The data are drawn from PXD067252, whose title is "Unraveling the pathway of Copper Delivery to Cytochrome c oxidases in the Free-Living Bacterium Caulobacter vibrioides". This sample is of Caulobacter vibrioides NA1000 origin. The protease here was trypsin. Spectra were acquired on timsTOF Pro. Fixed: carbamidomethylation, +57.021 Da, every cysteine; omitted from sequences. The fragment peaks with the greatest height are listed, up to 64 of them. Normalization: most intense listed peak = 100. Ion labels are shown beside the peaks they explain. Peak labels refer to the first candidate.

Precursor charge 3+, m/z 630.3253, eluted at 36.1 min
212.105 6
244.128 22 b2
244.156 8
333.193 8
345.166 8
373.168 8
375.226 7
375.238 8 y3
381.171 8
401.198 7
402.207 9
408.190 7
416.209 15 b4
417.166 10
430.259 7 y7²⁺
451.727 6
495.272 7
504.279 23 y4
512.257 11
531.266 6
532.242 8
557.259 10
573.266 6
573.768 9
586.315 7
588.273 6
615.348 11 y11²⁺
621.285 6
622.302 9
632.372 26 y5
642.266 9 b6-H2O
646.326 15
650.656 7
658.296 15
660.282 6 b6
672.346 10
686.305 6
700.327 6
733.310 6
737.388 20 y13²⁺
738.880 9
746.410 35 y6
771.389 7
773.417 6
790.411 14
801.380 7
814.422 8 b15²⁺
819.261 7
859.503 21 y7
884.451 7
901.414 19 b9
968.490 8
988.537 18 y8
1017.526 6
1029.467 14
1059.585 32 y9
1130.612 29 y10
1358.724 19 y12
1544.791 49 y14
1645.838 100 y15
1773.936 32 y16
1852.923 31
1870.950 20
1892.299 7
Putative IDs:
1. DKTADEVAAELNKELSR, probability 0.99
Modifications: none
Error: +0.2 ppm
Intensity explained: 57%
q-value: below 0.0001
Protein match: Cation/multidrug efflux pump, AcrB family (acrB3, A0A0H3C7I8)
Stretches of unproven order: S16-R17